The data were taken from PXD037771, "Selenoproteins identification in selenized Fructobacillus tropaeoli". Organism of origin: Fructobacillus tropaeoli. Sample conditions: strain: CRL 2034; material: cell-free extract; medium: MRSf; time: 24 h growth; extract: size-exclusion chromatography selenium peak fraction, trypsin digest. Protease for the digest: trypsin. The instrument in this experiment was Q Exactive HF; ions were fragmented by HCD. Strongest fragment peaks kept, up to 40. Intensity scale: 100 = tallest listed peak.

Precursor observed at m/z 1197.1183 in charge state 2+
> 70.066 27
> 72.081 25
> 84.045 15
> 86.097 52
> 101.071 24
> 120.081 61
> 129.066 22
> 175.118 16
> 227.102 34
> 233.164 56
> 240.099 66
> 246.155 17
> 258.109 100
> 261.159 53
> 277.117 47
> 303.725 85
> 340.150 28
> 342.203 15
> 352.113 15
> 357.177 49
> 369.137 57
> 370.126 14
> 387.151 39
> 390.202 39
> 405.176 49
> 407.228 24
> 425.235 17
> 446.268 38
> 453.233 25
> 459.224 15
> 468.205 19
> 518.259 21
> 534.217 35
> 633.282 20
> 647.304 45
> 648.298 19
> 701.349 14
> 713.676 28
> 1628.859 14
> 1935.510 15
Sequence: LFEQEVPEVYDGTVEIVSIAR
How sure: highly likely
Modified residues: none
Chemical formula: C108H169N25O36
Error: +2.4 ppm
Explained intensity: 55%
Backbone bonds with an ion: 7 of 20
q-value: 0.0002
Protein match: Transcription termination/antitermination protein NusA (nusA, A0ABM9MMN9)
Position in protein: 210-230
Neutral mass: 2392.222 Da
Order not shown by the fragments: L1-F2, V6-V17, S18-I19
Peak annotations: 70.066 is P immonium | 72.081 is V immonium | 84.045 is E-H2O immonium | 86.097 is L/I immonium | 101.071 is Q immonium | 120.081 is F immonium | 175.118 is y(1) | 233.164 is a(2) | 246.155 is y(2) | 261.159 is b(2) | 342.203 is int. VEI | 357.177 is int. QEV | 369.137 is int. EQE-H2O | 387.151 is int. EQE | 390.202 is b(3) | 405.176 is int. FEQ | 425.235 is int. VPEV | 446.268 is y(4) | 518.259 is b(4) | 534.217 is int. FEQE | 647.304 is b(5)